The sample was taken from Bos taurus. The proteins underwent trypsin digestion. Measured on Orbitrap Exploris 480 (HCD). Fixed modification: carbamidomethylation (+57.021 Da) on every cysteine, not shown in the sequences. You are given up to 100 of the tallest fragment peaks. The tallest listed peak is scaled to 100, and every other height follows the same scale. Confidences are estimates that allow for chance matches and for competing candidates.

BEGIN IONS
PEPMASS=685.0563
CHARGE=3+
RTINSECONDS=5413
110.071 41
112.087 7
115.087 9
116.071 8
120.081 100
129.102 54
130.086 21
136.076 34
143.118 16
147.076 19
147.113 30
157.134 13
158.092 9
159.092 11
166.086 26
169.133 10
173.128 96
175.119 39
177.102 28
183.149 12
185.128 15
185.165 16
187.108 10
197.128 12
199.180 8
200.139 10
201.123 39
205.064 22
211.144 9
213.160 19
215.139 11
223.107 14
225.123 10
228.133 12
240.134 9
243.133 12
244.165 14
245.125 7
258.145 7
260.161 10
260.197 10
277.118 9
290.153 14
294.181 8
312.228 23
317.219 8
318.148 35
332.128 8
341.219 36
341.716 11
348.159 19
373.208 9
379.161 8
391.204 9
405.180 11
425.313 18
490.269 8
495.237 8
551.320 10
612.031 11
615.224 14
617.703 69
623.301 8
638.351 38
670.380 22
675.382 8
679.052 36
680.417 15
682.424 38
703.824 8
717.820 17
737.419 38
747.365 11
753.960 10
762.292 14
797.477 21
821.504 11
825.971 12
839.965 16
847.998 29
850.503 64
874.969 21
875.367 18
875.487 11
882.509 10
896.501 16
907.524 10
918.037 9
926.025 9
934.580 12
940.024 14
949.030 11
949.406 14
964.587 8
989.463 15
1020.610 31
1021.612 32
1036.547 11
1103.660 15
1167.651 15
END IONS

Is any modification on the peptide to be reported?
None.

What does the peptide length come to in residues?
18 residues in total.

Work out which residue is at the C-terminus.
Arginine (R).

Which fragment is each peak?
112.087 → immonium R-NH3
158.092 → y1-NH3
175.119 → y1
245.125 → y2-NH3
341.716 → y6^2
495.237 → b9^2
617.703 → y16^3
679.052 → prec-H2O^3
682.424 → y6
747.365 → b7
753.960 → y13^2
797.477 → y14^2
821.504 → y7-NH3
839.965 → b15^2
847.998 → y15^2
896.501 → b16^2
934.580 → y8-NH3
940.024 → b17^2
989.463 → b9

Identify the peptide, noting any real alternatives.
#1 SDRTSTVQNLLRPPIISR - 0.99